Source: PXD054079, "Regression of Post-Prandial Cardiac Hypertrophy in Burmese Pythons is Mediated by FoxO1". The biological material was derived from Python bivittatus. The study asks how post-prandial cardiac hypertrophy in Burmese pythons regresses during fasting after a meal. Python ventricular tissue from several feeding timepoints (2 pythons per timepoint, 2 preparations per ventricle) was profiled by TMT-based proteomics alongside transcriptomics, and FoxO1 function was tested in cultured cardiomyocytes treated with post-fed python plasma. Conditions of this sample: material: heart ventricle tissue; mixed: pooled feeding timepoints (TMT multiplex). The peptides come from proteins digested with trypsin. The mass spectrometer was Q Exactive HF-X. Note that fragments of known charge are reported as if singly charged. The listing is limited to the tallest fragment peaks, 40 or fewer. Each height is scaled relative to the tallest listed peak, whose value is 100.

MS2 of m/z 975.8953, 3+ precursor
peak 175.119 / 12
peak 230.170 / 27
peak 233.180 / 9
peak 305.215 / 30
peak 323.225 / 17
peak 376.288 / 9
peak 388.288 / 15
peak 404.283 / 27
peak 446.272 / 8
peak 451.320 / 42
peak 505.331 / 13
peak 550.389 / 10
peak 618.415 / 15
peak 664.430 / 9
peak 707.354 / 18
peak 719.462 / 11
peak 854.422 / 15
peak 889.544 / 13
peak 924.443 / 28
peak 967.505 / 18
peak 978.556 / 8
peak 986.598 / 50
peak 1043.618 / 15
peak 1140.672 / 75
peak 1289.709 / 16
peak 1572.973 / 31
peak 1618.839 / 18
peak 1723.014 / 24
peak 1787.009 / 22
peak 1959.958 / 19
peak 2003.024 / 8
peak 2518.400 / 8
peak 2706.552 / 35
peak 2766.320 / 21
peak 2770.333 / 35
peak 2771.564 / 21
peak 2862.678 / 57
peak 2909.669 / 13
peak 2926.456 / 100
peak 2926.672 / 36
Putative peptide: (tmtpro)-VTITMQIM(ox)DK(tmtpro)PGPPQNVK(tmtpro)
P(correct): 85%
Other contenders: (tmtpro)-VTITM(ox)QIMDK(tmtpro)PGPPQNVK(tmtpro) (10%)
The site of the modification is ambiguous.
PTMs: a TMTpro tag on the N-terminus, oxidation on M8, a TMTpro tag on K10 and a TMTpro tag on K18; Theoretical neutral mass: 2924.6649 Da; Intensity explained: 39%; Cleavages seen: 13 of 17; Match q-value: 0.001; Protein's organism: Python bivittatus; Measured neutral mass: 2924.664 Da; Stretches of unproven order: M5-Q6, I7-D9, P14-Q15
Fragment annotation (first sequence): 1140.672 y8, 986.598 y6, 451.320 y1, 1572.973 y9, 305.215 whole tag, 404.283 b1, 1289.709 b9-CH4SO, 1043.618 y7, 618.415 b3, 889.544 y5, 505.331 b2, 719.462 b4, 550.389 y2, 376.288 a1, 664.430 y3, 978.556 b6